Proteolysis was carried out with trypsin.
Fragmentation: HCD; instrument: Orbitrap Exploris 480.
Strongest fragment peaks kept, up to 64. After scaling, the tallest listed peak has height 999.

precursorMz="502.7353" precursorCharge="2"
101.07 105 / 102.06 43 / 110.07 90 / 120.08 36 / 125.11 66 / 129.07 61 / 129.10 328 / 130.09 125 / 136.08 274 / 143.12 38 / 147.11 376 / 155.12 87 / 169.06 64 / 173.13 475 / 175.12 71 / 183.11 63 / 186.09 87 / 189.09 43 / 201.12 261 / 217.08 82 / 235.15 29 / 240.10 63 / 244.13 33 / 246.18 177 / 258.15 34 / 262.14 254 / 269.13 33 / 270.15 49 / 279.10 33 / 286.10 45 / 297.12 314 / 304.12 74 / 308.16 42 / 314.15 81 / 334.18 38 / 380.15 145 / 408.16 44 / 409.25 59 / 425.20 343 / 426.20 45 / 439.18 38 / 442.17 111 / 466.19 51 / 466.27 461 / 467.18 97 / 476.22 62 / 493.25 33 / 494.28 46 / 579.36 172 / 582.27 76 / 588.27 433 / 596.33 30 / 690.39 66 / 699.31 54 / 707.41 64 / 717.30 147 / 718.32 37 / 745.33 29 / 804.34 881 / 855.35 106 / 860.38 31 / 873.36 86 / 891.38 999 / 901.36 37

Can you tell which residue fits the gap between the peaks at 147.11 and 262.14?
It works out to 115.03, which fits aspartate (D) (residue mass 115.03).

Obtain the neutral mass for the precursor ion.
The expression (m/z − 1.00728) × 2 evaluates to 1003.456 Da.

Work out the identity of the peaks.
mz,ion
147.11,y1+ +K
262.14,y2+ +D
425.20,y3+ +Y
588.27,y4+ +Y
804.34,y6+ +SE
891.38,y7+ +S
201.12,b2+ +LS
129.10,y1-H2O+
130.09,y1-NH3+
244.13,y2-H2O+
699.31,y5-H2O+
873.36,y7-H2O+
183.11,b2-H2O+
270.15,b3-H2O+
173.13,a2+
189.09,internal SE-CO
217.08,internal SE
279.10,internal YD
286.10,internal SSE-H2O
304.12,internal SSE
380.15,internal SEY
442.17,internal YYD
467.18,internal SSEY
102.06,imm. E
136.08,imm. Y

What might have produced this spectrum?
LSSEYYDK
Conf.: 0.99
Other contenders: none found